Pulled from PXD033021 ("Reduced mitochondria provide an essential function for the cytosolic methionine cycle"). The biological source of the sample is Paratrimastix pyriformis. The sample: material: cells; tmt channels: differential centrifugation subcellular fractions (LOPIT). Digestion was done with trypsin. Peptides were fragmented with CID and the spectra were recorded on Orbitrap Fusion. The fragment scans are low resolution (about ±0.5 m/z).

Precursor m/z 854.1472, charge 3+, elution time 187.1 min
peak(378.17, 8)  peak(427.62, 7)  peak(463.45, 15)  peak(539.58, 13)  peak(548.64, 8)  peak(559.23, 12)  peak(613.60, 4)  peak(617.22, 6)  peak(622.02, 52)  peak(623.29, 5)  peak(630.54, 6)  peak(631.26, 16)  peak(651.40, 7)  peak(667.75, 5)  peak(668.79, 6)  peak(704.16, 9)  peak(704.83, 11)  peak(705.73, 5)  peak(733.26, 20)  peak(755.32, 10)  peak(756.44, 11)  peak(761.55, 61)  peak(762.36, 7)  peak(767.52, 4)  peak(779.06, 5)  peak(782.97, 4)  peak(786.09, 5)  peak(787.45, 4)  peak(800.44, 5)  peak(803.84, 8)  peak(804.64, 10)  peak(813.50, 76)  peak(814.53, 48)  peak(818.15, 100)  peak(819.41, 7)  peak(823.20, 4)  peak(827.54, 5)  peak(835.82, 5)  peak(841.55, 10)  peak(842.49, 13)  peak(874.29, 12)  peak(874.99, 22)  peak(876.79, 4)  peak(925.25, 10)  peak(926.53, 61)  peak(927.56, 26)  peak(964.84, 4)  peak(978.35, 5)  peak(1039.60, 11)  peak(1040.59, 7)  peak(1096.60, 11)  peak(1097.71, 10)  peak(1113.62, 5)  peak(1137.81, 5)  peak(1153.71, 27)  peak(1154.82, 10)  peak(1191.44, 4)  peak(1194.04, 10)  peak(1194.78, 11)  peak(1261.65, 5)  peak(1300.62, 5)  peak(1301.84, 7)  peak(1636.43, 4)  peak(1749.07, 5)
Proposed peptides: {"(tmt)-DVDPVVASTFFGGIIPVSELLR": "almost certain"}
Modified residues: a TMT 6/10/11-plex tag on the N-terminus | Mass error: +1.8 ppm | Intensity explained: 59% | Bonds covered: 11 of 21 | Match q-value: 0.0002 | From protein: Uncharacterized protein (PAPYR_9488, A0ABQ8U888) | Organism: Paratrimastix pyriformis | Observed mass: 2559.420 Da | Residues the ladder does not order: D1-D3, P4-V5, V6-T9, P16-V17, S18-L21
What each peak is: 617.22 (y5); 813.50 (y7); 926.53 (y8); 1039.60 (y9); 1096.60 (y10); 1153.71 (y11); 1300.62 (y12); 559.23 (b3); 755.32 (b5); 1113.62 (b9); 704.83 (b11++); 733.26 (b12++); 761.55 (b13++); 818.15 (b14++); 874.29 (b15++); 1194.04 (b21++); 814.53 (y7 isotope); 927.56 (y8 isotope); 1040.59 (y9 isotope); 1154.82 (y11 isotope)